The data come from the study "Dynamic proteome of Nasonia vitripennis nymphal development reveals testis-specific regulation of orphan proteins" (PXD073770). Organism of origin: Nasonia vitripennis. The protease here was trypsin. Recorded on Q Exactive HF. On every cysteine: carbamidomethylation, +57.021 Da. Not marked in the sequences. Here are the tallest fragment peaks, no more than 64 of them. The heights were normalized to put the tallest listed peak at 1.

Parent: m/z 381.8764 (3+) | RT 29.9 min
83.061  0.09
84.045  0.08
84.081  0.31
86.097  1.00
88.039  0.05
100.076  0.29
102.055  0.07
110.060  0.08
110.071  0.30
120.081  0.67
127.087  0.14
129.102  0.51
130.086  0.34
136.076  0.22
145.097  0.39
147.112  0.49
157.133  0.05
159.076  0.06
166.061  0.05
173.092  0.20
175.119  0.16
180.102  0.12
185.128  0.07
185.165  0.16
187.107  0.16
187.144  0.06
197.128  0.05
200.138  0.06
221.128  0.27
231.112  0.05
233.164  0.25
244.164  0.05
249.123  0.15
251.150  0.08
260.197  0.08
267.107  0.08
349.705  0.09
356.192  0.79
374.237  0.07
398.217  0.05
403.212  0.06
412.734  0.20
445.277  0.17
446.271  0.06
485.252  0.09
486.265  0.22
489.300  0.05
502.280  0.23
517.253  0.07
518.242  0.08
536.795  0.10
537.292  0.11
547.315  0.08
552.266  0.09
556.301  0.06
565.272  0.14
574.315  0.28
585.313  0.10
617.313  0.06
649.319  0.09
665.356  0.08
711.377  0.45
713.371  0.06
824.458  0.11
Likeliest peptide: ATFIHEAGGIK [99%]
Mods: none; Monoisotopic mass: 1142.6084 Da; Explained intensity: 68%; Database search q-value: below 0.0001
Peak annotations:
84.045 → imm E-H2O
84.081 → imm K-NH3
86.097 → imm L/I
102.055 → imm E
110.071 → imm H
120.081 → imm F
129.102 → y(1)-H2O
130.086 → y(1)-NH3
145.097 → a(2)
147.112 → y(1)
173.092 → b(2)
221.128 → internal-TF-CO
231.112 → internal-TF-H2O
249.123 → internal-TF
251.150 → internal-IH
260.197 → y(2)
267.107 → internal-HE
356.192 → y(7)++
374.237 → y(4)
398.217 → internal-FIH
412.734 → y(8)++
445.277 → y(5)
486.265 → y(9)++
536.795 → y(10)++
537.292 → y(10)++ isotope
556.301 → y(6)-H2O
574.315 → y(6)
711.377 → y(7)
824.458 → y(8)